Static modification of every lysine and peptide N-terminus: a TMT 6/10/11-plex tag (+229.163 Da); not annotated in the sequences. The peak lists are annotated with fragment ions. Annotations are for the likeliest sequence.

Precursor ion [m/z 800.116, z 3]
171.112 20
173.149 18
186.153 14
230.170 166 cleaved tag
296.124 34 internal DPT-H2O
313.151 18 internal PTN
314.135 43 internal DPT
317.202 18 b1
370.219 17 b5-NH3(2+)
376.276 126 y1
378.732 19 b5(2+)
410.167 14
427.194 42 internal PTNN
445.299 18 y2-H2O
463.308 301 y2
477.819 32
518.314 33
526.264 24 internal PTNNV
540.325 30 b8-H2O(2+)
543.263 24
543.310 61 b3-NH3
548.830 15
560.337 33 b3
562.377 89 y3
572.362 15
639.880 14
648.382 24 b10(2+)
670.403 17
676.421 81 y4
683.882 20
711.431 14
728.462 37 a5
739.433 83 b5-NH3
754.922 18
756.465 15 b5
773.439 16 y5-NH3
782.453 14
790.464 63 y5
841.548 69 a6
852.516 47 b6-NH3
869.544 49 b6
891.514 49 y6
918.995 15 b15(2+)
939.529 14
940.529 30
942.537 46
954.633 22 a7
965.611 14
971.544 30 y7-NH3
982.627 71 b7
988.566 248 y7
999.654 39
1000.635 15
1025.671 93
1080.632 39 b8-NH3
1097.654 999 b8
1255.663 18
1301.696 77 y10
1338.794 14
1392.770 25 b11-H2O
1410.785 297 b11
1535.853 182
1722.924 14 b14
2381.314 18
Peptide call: SSRPVILDPTDPTNNVSK
Confidence: secure
Modifications: only the fixed ones | Bonds covered: 14 of 17 | Protein: 2'-5' oligoadenylate synthase (OAS2, A0A8C0RU81) | Protein's organism: Canis lupus | Measured neutral mass: 2397.326 Da

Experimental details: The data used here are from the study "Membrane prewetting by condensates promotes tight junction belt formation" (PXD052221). Species: Canis lupus familiaris. APEX2 biotin-phenol labelling, SP3 digestion with trypsin, TMT10plex labelling, high-pH fractionation into 6 fractions, nanoLC on Orbitrap Fusion Lumos, data-dependent acquisition. Experimental condition: strain: MDCK-II. Protease used: trypsin. Instrument used: Orbitrap Fusion Lumos.